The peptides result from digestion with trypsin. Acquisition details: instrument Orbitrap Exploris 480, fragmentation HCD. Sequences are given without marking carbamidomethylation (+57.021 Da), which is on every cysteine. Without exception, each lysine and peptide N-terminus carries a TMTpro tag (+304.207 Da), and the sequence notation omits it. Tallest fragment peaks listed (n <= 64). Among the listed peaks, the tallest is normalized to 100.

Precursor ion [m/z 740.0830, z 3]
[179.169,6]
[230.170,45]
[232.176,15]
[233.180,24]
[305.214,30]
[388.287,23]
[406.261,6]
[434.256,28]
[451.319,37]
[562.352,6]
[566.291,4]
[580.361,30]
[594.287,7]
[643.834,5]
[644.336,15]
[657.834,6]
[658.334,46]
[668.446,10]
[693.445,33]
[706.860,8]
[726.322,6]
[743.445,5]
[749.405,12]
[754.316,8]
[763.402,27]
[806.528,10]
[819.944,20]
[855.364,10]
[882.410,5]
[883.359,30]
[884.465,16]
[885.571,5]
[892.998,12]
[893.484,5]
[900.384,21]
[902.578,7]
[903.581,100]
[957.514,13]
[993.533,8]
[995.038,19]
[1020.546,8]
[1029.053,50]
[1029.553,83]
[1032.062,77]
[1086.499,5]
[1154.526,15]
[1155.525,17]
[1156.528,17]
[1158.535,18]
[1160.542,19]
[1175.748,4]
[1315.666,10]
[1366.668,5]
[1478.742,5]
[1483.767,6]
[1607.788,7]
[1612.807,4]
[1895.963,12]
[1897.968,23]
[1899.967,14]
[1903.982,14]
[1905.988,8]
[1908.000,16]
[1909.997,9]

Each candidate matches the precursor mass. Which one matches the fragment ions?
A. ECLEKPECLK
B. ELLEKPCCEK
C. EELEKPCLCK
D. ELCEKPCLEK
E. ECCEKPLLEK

Pick E, ECCEKPLLEK.

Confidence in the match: 99%
What each peak is: y1 at 451.319, y2 at 580.361, y3 at 693.445, y4 at 806.528, y5 at 903.581, y6^2 at 668.446, y9^2 at 892.998, b1 at 434.256, b2 at 594.287, b3 at 754.316, b4 at 883.359, b5 at 1315.666, b5^2 at 658.334, b6^2 at 706.860, b7^2 at 763.402, b8^2 at 819.944, b9^2 at 884.465, y2-H2O at 562.352, y5-H2O at 885.571, a1 at 406.261, a2 at 566.291, a3 at 726.322, a4 at 855.364, internal CCEK at 882.410, tag ion at 305.214